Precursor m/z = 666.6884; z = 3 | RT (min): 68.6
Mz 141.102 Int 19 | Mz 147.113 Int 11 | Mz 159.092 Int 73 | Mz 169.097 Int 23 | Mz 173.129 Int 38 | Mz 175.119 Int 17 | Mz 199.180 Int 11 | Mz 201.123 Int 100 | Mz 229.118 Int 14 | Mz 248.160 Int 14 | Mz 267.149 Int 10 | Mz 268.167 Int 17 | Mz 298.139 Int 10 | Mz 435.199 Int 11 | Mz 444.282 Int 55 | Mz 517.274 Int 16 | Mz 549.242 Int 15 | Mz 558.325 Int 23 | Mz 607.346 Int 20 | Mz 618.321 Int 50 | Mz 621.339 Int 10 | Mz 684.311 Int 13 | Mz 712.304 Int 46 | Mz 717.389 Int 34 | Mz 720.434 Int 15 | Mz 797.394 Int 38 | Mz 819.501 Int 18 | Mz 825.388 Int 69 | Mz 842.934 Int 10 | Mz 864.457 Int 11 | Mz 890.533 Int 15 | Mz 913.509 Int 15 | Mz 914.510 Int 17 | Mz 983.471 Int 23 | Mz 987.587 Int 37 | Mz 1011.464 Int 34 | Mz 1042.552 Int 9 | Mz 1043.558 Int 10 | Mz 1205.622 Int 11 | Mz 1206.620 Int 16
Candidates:
1. RYDNYIWPAVLYPVTK - 99%
Elemental formula: C97H140N22O24
Theoretical neutral mass: 1997.0411 Da
Precursor mass error: +1.1 ppm
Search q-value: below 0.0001
Measured neutral mass: 1997.043 Da
Matched peaks:
141.102	internal PA-CO
147.113	y1
159.092	immonium W
169.097	internal PA
248.160	y2
268.167	internal PAV
435.199	b3
444.282	y4
549.242	b4
607.346	y5
684.311	a5
712.304	b5
720.434	y6
797.394	a6
819.501	y7
825.388	b6
890.533	y8
983.471	a7
987.587	y9
1011.464	b7
Apparently also in the isolation window: SLTDKIGDKVQLVGDDLFVTNVER (4+), giving y1 175.119, b2 201.123, y4 517.274, y5 618.321, y6 717.389, y7 864.457

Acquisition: The sample was sourced from Maribacter sp. MAR_2009_72. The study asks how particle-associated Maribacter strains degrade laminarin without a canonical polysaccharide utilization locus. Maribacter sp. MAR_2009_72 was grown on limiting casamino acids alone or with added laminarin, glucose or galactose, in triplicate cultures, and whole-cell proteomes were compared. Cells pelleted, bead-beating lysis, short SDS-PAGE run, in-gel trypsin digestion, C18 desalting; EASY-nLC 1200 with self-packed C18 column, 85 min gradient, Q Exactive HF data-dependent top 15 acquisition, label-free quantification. Recorded for this sample: strain: MAR_2009_72 (DSM 29384); material: cells; medium: HaHa_100V with 0.3 g/L casamino acids; treatment: galactose; dose: 2 g/L; time: harvest at OD600 0.25. The peptides result from digestion with trypsin. The peptide ions were fragmented by HCD; the mass spectrometer was Q Exactive HF.